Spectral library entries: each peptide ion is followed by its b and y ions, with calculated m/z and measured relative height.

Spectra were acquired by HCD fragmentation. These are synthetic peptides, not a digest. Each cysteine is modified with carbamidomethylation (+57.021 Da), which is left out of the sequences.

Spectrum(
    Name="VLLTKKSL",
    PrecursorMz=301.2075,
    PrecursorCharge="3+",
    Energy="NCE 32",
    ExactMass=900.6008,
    peakList={132.1019: (19, "y1"), 213.1598: (5, "b2"), 219.1339: (9, "y2"), 288.6894: (13, "y5++"), 345.2314: (16, "y6++"), 347.2289: (100, "y3"), 401.7735: (2, "y7++"), 475.3239: (34, "y4"), 576.3715: (73, "y5"), 689.4556: (26, "y6")}
)

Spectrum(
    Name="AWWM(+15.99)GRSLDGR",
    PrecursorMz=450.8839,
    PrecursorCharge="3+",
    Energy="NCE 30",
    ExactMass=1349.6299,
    peakList={175.1190: (8, "y1"), 232.1404: (66, "y2"), 258.1237: (18, "b2"), 347.1674: (3, "y3"), 380.7067: (13, "y7++"), 454.2244: (10, "y8++"), 460.2514: (1, "y4"), 547.2640: (100, "y9++"), 640.3036: (13, "y10++")}
)

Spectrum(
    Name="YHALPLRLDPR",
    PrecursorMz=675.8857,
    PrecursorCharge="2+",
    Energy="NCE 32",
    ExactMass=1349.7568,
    peakList={175.1190: (12, "y1"), 272.1717: (100, "y2"), 301.1295: (3, "b2"), 372.1666: (4, "b3"), 485.2507: (2, "b4"), 1079.5996: (83, "b9")}
)

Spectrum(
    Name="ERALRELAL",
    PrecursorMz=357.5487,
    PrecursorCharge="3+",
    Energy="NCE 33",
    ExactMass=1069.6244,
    peakList={132.1019: (57, "y1"), 203.1390: (4, "y2"), 286.1510: (15, "b2"), 313.6903: (34, "b5++"), 357.7291: (5, "y6++"), 378.2116: (100, "b6++"), 434.7536: (46, "b7++"), 470.2722: (20, "b4"), 601.3668: (5, "y5"), 868.4999: (10, "b7")}
)

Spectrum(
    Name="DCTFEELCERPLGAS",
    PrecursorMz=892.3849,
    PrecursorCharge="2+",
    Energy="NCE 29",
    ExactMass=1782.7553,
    peakList={106.0499: (5, "y1"), 276.0649: (44, "b2"), 347.1925: (3, "y4"), 377.1125: (38, "b3"), 444.2453: (30, "y5"), 524.1810: (5, "b4"), 600.3464: (36, "y6"), 653.2236: (9, "b5"), 670.7659: (3, "b10++"), 729.3890: (30, "y7"), 782.2662: (15, "b6"), 889.4196: (100, "y8"), 895.3502: (8, "b7"), 1002.5037: (67, "y9"), 1131.5463: (63, "y10"), 1260.5889: (54, "y11"), 1340.5245: (14, "b10"), 1407.6573: (21, "y12"), 1508.7050: (9, "y13")}
)

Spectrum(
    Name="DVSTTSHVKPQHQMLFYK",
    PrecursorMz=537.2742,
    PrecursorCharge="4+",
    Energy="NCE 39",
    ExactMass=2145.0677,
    peakList={147.1128: (100, "y1"), 215.1026: (31, "b2"), 310.1761: (46, "y2"), 457.2445: (21, "y3"), 483.7469: (8, "y7++"), 519.2783: (10, "y12+++"), 548.2889: (7, "y13+++"), 570.3286: (8, "y4"), 596.3026: (12, "y9++"), 615.6541: (4, "y15+++"), 660.3501: (10, "y10++"), 667.3280: (5, "b17+++"), 701.3691: (13, "y5"), 709.8843: (6, "y11++"), 778.4138: (7, "y12++"), 821.9297: (7, "y13++"), 829.4277: (12, "y6"), 872.4536: (4, "y14++"), 966.4866: (10, "y7"), 966.4935: (10, "y16++"), 1191.5979: (13, "y9")}
)

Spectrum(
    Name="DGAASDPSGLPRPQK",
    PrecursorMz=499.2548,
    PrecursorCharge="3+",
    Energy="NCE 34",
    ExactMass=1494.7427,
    peakList={147.1128: (5, "y1"), 173.0557: (59, "b2"), 244.0928: (38, "b3"), 313.1927: (4, "y5++"), 315.1299: (5, "b4"), 372.2242: (5, "y3"), 398.2454: (1, "y7++"), 441.7614: (5, "y8++"), 490.2878: (100, "y9++"), 528.3253: (3, "y4"), 547.8013: (9, "y10++"), 591.3173: (8, "y11++"), 625.3780: (76, "y5"), 626.8359: (8, "y12++"), 662.3544: (1, "y13++"), 738.4621: (4, "y6"), 795.4835: (27, "y7"), 882.5156: (33, "y8"), 979.5684: (27, "y9"), 1094.5953: (1, "y10"), 1181.6273: (1, "y11")}
)

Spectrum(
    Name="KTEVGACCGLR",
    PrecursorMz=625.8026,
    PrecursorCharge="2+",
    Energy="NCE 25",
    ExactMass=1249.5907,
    peakList={175.1190: (10, "y1"), 230.1499: (19, "b2"), 345.2245: (4, "y3"), 359.1925: (16, "b3"), 446.7100: (5, "y8++"), 458.2609: (27, "b4"), 505.2551: (7, "y4"), 511.2313: (2, "y9++"), 515.2824: (4, "b5"), 561.7552: (10, "y10++"), 586.3195: (8, "b6"), 665.2858: (16, "y5"), 736.3229: (14, "y6"), 746.3502: (3, "b7"), 793.3444: (100, "y7"), 892.4128: (48, "y8"), 906.3808: (2, "b8"), 963.4023: (2, "b9"), 1021.4554: (61, "y9"), 1076.4863: (7, "b10"), 1122.5031: (98, "y10")}
)